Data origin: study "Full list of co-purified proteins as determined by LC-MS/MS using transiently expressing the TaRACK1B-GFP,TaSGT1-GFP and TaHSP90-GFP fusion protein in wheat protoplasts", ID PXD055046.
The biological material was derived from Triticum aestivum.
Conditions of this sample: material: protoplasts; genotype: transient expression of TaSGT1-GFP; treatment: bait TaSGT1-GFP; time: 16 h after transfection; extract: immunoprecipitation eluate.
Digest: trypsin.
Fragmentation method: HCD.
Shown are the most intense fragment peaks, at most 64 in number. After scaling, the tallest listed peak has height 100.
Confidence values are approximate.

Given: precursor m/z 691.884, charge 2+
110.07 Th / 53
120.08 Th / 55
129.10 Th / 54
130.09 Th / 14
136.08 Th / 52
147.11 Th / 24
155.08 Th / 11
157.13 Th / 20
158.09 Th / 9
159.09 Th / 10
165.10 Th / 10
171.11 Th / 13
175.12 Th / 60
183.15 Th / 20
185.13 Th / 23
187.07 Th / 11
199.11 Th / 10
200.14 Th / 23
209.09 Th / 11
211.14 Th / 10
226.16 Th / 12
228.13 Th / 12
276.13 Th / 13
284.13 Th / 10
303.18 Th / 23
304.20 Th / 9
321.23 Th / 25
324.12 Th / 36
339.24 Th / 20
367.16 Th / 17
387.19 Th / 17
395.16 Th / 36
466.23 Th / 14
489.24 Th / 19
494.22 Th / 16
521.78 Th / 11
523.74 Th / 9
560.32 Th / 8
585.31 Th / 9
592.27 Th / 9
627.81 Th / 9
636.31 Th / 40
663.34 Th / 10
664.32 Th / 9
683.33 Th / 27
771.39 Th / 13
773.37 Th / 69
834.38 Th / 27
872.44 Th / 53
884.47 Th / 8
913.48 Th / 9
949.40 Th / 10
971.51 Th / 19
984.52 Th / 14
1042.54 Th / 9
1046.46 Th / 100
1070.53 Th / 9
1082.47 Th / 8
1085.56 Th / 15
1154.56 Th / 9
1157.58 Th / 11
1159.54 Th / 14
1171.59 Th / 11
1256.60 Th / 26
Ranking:
- IALTAEDNAPLVR (90%)
Chemical formula: C60H103N17O20 | Calculated monoisotopic mass: 1381.7565 Da | Share of listed intensity explained: 11% | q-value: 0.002 | Neutral mass: 1381.753 Da | Order not shown by the fragments: I1-A2, E6-V12
Labelled peaks: [(175.12, "y1"), (913.48, "y8"), (984.52, "y9"), (1085.56, "y10"), (185.13, "b2"), (158.09, "y1-NH3"), (157.13, "a2")]
Likely also present: KPIPDFSFYDR, 2+, precursor 692.85. Ions: b2 226.16, b3 339.24, y6 834.38, y8 1046.46, y9 1159.54, y10 1256.60